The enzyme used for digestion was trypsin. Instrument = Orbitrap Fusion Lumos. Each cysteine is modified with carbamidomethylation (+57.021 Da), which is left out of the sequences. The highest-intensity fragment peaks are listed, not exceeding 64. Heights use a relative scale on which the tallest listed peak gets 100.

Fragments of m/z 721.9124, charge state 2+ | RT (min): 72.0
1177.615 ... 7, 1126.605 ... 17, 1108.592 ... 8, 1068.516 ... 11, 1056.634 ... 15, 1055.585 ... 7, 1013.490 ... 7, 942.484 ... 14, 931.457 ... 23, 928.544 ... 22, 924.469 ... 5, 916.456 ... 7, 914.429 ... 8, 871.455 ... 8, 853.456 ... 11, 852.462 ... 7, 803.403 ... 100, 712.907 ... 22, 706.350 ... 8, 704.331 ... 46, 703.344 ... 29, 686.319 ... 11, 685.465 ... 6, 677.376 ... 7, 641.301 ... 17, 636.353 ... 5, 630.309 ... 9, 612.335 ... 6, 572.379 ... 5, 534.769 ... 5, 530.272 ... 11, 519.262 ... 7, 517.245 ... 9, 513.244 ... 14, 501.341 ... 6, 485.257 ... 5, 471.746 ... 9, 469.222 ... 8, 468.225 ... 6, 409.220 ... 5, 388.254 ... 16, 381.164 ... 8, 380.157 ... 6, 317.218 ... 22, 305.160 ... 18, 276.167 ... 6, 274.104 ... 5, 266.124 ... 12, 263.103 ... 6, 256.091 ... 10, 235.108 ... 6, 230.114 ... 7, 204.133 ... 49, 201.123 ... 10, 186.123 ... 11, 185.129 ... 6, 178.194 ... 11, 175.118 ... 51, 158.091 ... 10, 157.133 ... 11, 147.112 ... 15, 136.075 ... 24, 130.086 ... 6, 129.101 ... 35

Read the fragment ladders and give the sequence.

The precursor m/z of 721.9124 at charge 2+ translates to a neutral mass of 1441.810 Da.

y ions in order from the C-terminus, measured from water plus a proton (19.018):
y1 147.112: +128.094 = K
y2 204.133: +57.021 = G
y3 317.218: +113.085 = L/I
y4 388.254: +71.036 = A
y5 501.341: +113.087 = L/I
y6 572.379: +71.038 = A
y7 685.465: +113.086 = L/I
y9 928.544: +243.079 = a gap, perhaps D + Q, or E + N
y10 1056.634: +128.090 = K
From the end of the y ladder to the whole peptide (MH+): 386.18 = a stretch that the mass alone does not identify

The b ladder begins at 1.007 (a proton) and is read from the N-terminus:
b? 274.104: +273.097 = a gap, perhaps C(+57.02) + L/I, or S + W
b? 630.309: +356.205 = a stretch that the mass alone does not identify
b? 871.455: +241.146 = a gap, perhaps L/I + Q
b? 942.484: +71.029 = A
b? 1055.585: +113.101 = L/I
b? 1126.605: +71.020 = A
Step from the last b ion to MH+ less water: 298.20 = a stretch that the mass alone does not identify

The complement of y 1056.634 lies 113.09 from b 274.104: L/I
The complement of y 928.544 lies 115.03 from b 630.309: D
The complement of y 685.465 lies 128.05 from b 630.309: Q

Result: <gap 273.097>LKDQLALALGK, incomplete where a mass is shown. Each L may be isoleucine.

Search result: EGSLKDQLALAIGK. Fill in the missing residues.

- EGS: calculated 273.096, observed 273.097
The peptide's calculated mass is 1441.814 Da.

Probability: 0.99
Peak identities:
129.101	y1-H2O
130.086	y1-NH3
147.112	y1
186.123	y2-H2O
204.133	y2
256.091	b3-H2O
274.104	b3
317.218	y3
388.254	y4
471.746	b9(2+)
501.341	y5
572.379	y6
630.309	b6
685.465	y7
712.907	prec-H2O(2+)
853.456	b8-H2O
871.455	b8
924.469	b9-H2O
928.544	y9
942.484	b9
1055.585	b10
1056.634	y10
1108.592	b11-H2O
1126.605	b11